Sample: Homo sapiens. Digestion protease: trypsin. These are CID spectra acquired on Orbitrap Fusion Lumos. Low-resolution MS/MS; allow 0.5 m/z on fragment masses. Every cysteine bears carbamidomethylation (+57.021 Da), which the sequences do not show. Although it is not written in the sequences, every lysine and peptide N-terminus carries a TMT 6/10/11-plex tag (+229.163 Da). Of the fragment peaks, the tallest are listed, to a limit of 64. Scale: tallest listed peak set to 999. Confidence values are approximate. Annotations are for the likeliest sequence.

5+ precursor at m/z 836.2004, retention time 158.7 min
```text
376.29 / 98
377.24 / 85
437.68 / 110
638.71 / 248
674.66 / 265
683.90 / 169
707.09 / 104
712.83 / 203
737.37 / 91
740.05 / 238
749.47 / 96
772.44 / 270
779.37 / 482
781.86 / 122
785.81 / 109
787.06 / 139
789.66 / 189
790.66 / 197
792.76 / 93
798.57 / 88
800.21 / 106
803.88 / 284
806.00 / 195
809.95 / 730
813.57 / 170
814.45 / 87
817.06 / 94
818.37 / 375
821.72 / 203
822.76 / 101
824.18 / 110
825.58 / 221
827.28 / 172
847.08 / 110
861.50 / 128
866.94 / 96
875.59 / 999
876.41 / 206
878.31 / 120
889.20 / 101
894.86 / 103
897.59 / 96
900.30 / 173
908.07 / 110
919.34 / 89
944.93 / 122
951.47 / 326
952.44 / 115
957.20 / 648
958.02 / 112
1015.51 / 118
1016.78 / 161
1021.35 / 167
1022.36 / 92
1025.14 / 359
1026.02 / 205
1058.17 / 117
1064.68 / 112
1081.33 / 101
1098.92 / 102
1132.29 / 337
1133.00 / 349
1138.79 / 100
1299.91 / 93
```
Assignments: 740.05 y10^2, 789.66 y11^2 +V, 847.08 y12^2 +D, 875.59 y13^2 +G, 957.20 y14^2 +Y, 1021.35 y15^2 +Q, 1064.68 y16^2 +S, 813.57 b11^2, 951.47 b13^2 +EF, 1025.14 b14^2 +F, 1132.29 b16^2 +SQ, 1299.91 b19^2 +YGD
Likeliest peptide: CTEDM(+15.99)TEDELREFFSQYGDVMDVFIPKPFR as its M+1 isotope
Estimated probability: 70%